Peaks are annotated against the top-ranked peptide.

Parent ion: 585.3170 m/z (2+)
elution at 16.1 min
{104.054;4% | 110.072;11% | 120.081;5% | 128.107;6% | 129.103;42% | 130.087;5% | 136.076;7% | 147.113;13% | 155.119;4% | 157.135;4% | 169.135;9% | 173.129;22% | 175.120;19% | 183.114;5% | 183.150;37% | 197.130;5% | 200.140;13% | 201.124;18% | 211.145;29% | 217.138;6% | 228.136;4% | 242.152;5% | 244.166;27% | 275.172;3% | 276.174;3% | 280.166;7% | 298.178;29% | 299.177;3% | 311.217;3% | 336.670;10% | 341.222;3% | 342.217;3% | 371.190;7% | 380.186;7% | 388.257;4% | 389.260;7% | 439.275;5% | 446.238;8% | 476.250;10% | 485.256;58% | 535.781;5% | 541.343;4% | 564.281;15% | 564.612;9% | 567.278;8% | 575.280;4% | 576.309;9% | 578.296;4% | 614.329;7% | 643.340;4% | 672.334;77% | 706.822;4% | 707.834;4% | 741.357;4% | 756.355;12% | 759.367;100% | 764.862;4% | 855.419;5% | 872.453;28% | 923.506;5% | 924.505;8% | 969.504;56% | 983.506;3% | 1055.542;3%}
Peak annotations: 175.12 -> y1 +R; 446.24 -> y4 +AAE; 575.28 -> y5 +E; 672.33 -> y6 +P; 336.67 -> y6²⁺; 759.37 -> y7 +S; 380.19 -> y7²⁺; 872.45 -> y8 +L; 969.50 -> y9 +P; 485.26 -> y9²⁺; 535.78 -> y10²⁺ +T; 201.12 -> b2 +VT; 298.18 -> b3 +P; 741.36 -> y7-H2O; 855.42 -> y8-NH3; 476.25 -> y9-H2O²⁺; 183.11 -> b2-H2O; 280.17 -> b3-H2O; 173.13 -> a2; 576.31 -> prec-H2O²⁺; 183.15 -> internal-PL-CO; 211.15 -> internal-PL
Match: VTPLSPEAAER 0.99
Modifications: none | Calculated monoisotopic mass: 1168.6088 Da | Precursor mass error: +9.1 ppm | Cleavages seen: 8 of 10 | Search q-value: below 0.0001 | Organism: Nitratidesulfovibrio vulgaris | Order not shown by the fragments: A8-E10

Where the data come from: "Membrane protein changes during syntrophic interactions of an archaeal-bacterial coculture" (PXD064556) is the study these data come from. The study covers Nitratidesulfovibrio vulgaris str. Hildenborough and Methanococcus maripaludis S2. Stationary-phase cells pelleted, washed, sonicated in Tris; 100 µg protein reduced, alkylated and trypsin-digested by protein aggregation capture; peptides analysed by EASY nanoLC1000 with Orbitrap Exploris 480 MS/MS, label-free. Recorded for this sample: material: whole cells; medium: CCMA medium, anaerobic, 37 °C; time: stationary phase. Protease: trypsin. Instrument and fragmentation method: Orbitrap Exploris 480, HCD.